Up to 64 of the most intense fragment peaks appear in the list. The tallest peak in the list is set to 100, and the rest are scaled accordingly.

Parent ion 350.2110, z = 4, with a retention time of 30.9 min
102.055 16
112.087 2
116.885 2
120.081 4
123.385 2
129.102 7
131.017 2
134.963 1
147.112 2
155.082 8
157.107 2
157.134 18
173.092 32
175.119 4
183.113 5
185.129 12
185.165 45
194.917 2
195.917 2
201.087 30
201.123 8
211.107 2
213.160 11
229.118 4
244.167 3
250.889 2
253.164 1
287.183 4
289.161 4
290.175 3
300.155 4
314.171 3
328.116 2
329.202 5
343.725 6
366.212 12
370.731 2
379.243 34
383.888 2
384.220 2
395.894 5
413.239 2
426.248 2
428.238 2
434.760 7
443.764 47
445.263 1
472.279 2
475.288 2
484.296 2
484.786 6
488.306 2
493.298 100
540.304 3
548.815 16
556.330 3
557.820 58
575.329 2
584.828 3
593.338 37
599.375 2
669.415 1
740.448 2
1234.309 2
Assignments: 493.298 -> y9(2+), 557.820 -> y10(2+), 443.764 -> y8(2+), 185.165 -> a2, 593.338 -> y11(2+), 379.243 -> y7(2+), 173.092 -> int(AE-28), 201.087 -> int(AE), 157.134 -> int(LA-28), 548.815 -> y10-18(2+), 102.055 -> imm. E, 185.129 -> int(LA), 213.160 -> b2, 201.123 -> int(EV-28), 434.760 -> y8-18(2+), 343.725 -> y6(2+), 484.786 -> y9-17(2+), 329.202 -> y9(3+), 395.894 -> y11(3+), 175.119 -> y1, 229.118 -> int(EV), 287.183 -> y5(2+), 300.155 -> int(AEV), 289.161 -> y3, 584.828 -> y11-17(2+), 314.171 -> int(LAE), 556.330 -> y5-17, 112.087 -> imm. R-17, 211.107 -> int(EV-18), 370.731 -> y7-17(2+), 484.296 -> y9-18(2+), 413.239 -> b4, 575.329 -> b11-17(2+), 740.448 -> y7-17, 428.238 -> y4-17, 157.107 -> y1-18, 253.164 -> y7(3+), 669.415 -> y6-17, 445.263 -> y4
Putative peptide: VLAEVEALKRGGR
Est. probability: 0.99
PTMs: none; Monoisotopic mass: 1396.8150 Da; From protein: Prolyl hydroxylase EGLN2 (EGLN2, Q96KS0); Location: 206-218

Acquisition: The sample was sourced from Homo sapiens. Recorded for this sample: strain: HEK293T; medium: DMEM with 10% fetal calf serum and 2 mM glutamine; method: Q Exactive, HCD, label-free. Proteins were cut into peptides with trypsin. MS/MS fragmentation: HCD.